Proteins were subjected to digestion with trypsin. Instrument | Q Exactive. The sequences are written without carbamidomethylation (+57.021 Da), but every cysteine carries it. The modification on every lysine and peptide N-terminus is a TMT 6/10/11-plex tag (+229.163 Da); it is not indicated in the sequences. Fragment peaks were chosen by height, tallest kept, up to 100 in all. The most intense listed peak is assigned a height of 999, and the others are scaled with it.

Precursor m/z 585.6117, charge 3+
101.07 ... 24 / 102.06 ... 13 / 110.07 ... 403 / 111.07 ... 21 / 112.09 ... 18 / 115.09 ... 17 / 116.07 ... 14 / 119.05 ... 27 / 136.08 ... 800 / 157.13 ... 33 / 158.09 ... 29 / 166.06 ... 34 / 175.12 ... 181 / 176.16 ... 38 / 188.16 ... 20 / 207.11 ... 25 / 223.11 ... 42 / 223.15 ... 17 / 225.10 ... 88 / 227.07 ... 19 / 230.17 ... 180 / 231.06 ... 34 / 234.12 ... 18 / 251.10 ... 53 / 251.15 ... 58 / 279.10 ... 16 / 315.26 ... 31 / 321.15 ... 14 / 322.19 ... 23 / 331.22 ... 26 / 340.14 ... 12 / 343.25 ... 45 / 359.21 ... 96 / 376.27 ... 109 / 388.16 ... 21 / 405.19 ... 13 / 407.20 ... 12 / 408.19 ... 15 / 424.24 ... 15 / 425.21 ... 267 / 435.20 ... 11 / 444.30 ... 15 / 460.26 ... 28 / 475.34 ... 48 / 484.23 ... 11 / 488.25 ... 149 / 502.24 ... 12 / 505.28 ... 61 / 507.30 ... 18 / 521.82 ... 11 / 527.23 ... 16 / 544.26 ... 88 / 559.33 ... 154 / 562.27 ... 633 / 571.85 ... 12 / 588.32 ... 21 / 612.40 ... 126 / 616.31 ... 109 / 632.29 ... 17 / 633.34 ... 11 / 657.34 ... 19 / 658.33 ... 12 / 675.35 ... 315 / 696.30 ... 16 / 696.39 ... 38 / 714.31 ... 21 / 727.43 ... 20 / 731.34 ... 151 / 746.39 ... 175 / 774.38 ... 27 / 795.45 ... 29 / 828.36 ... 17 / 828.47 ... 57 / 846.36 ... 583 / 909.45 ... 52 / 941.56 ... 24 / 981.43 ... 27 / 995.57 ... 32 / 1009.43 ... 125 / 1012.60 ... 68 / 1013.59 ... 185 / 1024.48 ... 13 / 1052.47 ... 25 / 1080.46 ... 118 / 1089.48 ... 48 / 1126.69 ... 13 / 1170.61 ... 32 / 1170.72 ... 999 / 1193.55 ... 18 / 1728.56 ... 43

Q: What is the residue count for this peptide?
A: Length: 12 residues.

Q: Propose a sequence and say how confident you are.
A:
1) EEQDDYAIHSYR [0.99]

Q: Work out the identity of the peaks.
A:
101.07,imm. Q
102.06,imm. E
110.07,imm. H
111.07,imm. H 13C
112.09,imm. R-NH3
136.08,imm. Y
158.09,y1-NH3
175.12,y1
223.11,internal SY-CO
223.15,internal IH-CO
225.10,internal HS
230.17,whole tag
231.06,internal DD
251.10,internal SY
251.15,internal IH
279.10,internal DY
321.15,y2-NH3
322.19,internal AIH
331.22,a1
359.21,b1
388.16,internal HSY
407.20,y3-H2O
408.19,y3-NH3
425.21,y3
460.26,a2
488.25,b2
544.26,y4-H2O
562.27,y4
588.32,a3
616.31,b3
657.34,y5-H2O
658.33,y5-NH3
675.35,y5
714.31,b4-NH3
731.34,b4
746.39,y6
828.36,b5-H2O
846.36,b5
909.45,y7
981.43,a6
1009.43,b6
1024.48,y8
1052.47,a7
1080.46,b7
1193.55,b8

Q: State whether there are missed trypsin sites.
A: There are none.